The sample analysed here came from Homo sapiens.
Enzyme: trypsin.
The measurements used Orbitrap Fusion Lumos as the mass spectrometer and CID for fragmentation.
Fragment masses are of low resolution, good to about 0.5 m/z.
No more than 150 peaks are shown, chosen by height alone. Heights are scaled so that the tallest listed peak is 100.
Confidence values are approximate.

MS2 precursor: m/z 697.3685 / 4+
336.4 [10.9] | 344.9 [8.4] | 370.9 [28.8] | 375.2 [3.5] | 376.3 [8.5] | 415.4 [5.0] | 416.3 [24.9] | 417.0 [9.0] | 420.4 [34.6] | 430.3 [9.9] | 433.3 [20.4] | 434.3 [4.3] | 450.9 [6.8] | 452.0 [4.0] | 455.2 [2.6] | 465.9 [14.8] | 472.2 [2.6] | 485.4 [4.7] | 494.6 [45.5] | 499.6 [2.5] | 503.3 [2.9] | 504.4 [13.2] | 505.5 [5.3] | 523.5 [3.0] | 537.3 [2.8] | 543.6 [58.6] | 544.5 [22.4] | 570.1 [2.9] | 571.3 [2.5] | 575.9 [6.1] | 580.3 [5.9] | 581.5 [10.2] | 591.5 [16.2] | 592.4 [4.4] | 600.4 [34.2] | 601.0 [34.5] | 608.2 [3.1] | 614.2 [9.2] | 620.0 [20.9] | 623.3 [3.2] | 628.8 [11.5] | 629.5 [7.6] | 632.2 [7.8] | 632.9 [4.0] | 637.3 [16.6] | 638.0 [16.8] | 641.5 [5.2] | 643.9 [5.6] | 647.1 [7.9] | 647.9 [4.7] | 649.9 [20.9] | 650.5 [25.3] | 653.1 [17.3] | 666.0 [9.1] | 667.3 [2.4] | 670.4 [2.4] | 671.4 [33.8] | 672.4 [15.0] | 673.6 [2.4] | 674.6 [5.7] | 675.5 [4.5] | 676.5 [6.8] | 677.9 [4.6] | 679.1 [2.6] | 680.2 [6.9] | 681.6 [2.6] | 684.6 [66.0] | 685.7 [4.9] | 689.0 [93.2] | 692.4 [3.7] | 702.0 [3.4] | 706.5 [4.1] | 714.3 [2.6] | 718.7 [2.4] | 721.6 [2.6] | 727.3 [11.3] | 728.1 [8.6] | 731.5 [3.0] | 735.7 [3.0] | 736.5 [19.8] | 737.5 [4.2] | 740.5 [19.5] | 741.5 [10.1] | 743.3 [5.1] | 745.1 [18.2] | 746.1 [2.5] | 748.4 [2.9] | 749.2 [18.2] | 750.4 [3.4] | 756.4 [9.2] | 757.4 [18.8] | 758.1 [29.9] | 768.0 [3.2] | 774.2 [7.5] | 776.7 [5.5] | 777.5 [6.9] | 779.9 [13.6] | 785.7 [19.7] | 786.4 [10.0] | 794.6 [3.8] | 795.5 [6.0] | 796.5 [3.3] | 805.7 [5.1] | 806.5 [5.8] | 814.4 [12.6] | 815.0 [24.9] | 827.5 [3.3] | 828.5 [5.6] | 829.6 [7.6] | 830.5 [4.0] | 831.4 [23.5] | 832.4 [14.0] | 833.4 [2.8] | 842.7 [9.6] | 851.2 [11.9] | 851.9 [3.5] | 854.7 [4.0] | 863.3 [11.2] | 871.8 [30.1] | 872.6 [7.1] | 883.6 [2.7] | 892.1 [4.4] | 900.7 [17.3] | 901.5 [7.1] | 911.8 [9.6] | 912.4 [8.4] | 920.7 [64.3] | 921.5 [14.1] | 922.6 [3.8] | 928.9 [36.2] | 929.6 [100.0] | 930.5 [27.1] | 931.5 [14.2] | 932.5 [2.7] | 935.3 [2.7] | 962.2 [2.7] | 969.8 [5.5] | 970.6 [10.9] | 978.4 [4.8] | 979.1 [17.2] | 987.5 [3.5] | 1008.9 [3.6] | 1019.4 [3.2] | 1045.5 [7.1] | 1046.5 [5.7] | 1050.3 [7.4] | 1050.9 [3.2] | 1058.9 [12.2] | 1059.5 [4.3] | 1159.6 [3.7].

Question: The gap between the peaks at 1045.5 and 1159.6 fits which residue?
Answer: Observed 114.1, residue mass 114.0, matched to asparagine (N).

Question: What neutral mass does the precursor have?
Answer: 2785.445 Da, which is the difference m/z − 1.00728 multiplied by 4.

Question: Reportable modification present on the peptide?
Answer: Yes, record a TMT 6/10/11-plex tag on the N-terminus, carbamidomethylation on C5 and a TMT 6/10/11-plex tag on K22.

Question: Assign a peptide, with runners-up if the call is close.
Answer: (+229.16)-EAIQC(+57.02)VDNNQSVLVSAHTSAGK(+229.16), very high, 99%

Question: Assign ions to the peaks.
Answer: 376.3 y1, 416.3 y2-NH3 or b5^2+, 430.3 b2, 433.3 y2, 434.3 y2 13C, 504.4 y3, 505.5 y3 13C, 543.6 y14^3+, 600.4 y10^2+, 649.9 y11^2+, 671.4 b4, 672.4 b4 13C, 684.6 y12-H2O^2+, 692.4 y5, 745.1 b11^2+, 757.4 y13^2+, 814.4 b5-NH3 or y14^2+, 829.6 y6, 830.5 y6 13C, 831.4 b5, 832.4 b5 13C, 851.2 b13^2+, 871.8 y15^2+, 928.9 y16^2+, 970.6 y8-NH3 or b16-H2O^2+, 987.5 y8, 1045.5 b7, 1046.5 b7 13C, 1058.9 y18^2+, 1159.6 b8

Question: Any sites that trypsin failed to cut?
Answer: No missed cleavages.

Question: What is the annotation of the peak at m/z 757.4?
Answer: The peak at m/z 757.4 belongs to y13^2+, i.e. the last 13 residues (QSVLVSAHTSAGK), charge 2+.

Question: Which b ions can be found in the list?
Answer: b2, b4, b5, b7, b8, b11 and b13.

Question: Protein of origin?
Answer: Exosome RNA helicase MTR4 (MTREX, P42285), residues 146 to 167.